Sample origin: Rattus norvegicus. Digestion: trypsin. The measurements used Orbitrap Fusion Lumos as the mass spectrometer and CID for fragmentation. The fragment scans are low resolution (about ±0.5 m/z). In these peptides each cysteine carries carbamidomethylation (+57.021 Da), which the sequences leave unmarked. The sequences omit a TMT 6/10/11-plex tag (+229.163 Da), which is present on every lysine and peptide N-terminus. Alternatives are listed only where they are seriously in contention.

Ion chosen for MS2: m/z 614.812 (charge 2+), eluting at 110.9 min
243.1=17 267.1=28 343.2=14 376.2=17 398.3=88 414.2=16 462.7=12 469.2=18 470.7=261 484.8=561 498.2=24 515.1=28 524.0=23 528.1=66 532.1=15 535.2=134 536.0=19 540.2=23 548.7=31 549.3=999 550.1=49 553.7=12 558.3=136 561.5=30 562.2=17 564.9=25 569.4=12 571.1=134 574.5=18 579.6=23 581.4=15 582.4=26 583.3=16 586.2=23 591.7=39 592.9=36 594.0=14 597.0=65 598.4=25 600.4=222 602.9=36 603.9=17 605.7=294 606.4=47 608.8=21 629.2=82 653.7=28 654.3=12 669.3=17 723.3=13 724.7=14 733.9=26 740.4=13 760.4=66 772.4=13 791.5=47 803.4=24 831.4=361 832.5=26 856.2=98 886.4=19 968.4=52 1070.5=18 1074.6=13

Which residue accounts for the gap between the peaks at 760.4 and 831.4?
The gap amounts to 71.0; the matching residue is alanine (A) at residue mass 71.0.

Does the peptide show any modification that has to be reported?
No, none to report.

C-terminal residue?
That is leucine or isoleucine (L/I).

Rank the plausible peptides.
LAADCAHEL (99%)

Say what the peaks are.
398.3	y3
629.2	y5
600.4	b4
760.4	b5
831.4	b6
968.4	b7
484.8	b7++
549.3	b8++
582.4	b4-H2O
605.7	precursor-H2O++
832.5	b6 iso1